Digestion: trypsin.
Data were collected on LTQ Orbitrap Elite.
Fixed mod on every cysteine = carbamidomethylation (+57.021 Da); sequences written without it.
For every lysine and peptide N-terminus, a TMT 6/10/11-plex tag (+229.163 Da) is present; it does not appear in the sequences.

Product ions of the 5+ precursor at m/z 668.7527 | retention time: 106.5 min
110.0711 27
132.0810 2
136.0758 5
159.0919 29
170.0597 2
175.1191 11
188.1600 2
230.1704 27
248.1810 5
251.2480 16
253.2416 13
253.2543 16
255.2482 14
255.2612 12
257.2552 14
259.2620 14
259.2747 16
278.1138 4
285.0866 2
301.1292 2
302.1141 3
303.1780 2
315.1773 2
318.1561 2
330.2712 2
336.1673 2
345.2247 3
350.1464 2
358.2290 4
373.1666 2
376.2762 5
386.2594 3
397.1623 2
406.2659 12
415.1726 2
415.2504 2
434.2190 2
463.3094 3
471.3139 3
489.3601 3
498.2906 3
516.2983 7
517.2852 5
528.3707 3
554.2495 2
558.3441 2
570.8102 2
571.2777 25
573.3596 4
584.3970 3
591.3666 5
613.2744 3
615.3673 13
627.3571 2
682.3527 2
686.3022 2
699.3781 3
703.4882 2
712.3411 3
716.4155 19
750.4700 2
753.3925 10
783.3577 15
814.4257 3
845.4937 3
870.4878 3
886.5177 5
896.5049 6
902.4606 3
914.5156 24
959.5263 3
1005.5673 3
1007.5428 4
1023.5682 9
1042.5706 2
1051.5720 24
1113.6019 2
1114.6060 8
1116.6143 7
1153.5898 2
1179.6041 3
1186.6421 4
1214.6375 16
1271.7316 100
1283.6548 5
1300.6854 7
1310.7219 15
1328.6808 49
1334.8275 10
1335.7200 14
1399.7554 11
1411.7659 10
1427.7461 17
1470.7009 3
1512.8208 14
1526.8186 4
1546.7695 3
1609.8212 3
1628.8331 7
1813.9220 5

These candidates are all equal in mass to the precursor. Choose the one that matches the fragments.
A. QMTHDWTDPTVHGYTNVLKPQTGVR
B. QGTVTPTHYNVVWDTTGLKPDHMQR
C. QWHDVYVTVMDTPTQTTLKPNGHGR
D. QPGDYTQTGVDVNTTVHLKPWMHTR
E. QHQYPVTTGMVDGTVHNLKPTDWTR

The answer is B. Matched b and y ions by option: 2 for A, 24 for B, 2 for C, 2 for D and 3 for E.

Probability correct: 99%
Peak assignments: 175.1191 = y1 +R, 303.1780 = y2 +Q, 434.2190 = y3 +M, 571.2777 = y4 +H, 686.3022 = y5 +D, 783.3577 = y6 +P, 570.8102 = y7^2 +K, 627.3571 = y8^2 +L, 1310.7219 = y9 +G, 1411.7659 = y10 +T, 1512.8208 = y11 +T, 814.4257 = y12^2 +D, 1813.9220 = y13 +W, 358.2290 = b1 +Q, 415.2504 = b2 +G, 516.2983 = b3 +T, 615.3673 = b4 +V, 716.4155 = b5 +T, 914.5156 = b7 +PT, 1051.5720 = b8 +H, 1214.6375 = b9 +Y, 1328.6808 = b10 +N, 1427.7461 = b11 +V, 1526.8186 = b12 +V, 554.2495 = y4-NH3, 1609.8212 = y12-H2O, 498.2906 = b3-H2O, 896.5049 = b7-H2O, 517.2852 = b8-H2O^2, 886.5177 = a7, 1186.6421 = a9, 1300.6854 = a10, 1399.7554 = a11, 278.1138 = int YN, 301.1292 = int HY, 302.1141 = int WD, 318.1561 = int PTH-H2O, 336.1673 = int PTH, 350.1464 = int PDH, 397.1623 = int HMQ, 415.1726 = int HYN, 528.3707 = int GLK, 613.2744 = int PTHYN, 712.3411 = int PTHYNV, 110.0711 = Imm-H, 136.0758 = Imm-Y, 159.0919 = Imm-W, 230.1704 = whole tag